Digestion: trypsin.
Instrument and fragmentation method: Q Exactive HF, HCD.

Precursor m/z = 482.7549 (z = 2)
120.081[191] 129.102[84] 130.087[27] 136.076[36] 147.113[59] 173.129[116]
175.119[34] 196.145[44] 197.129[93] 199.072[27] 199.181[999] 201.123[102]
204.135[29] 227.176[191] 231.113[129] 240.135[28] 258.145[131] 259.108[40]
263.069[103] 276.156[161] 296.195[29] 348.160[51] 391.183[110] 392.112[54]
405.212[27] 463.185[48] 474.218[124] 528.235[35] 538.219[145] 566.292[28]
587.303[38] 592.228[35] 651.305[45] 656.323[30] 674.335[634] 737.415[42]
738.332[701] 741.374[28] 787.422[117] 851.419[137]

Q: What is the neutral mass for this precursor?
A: 963.495 Da, from (m/z − 1.00728) × 2.

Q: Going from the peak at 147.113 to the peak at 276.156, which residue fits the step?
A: The residue mass of glutamate (E) is 129.043, which matches the gap of 129.043.

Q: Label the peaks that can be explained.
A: 129.102 [y1-H2O] | 130.087 [y1-NH3] | 147.113 [y1] | 173.129 [internal-IS-CO] | 199.181 [a2] | 201.123 [internal-IS] | 227.176 [b2] | 258.145 [y2-H2O] | 263.069 [internal-M[Oxidation]D] | 276.156 [y2] | 296.195 [b3-H2O] | 348.160 [internal-SIM[Oxidation]] | 391.183 [y3] | 392.112 [internal-M[Oxidation]DE] | 463.185 [internal-SIM[Oxidation]D] | 474.218 [y4-CH4SO] | 538.219 [y4] | 587.303 [y5-CH4SO] | 651.305 [y5] | 674.335 [y6-CH4SO] | 738.332 [y6] | 787.422 [y7-CH4SO] | 851.419 [y7]

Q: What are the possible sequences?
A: IISIM[Oxidation]DEK
Assignment confidence: 0.99

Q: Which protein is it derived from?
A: Pregnancy zone protein (PZP, P20742), residues 237 to 244.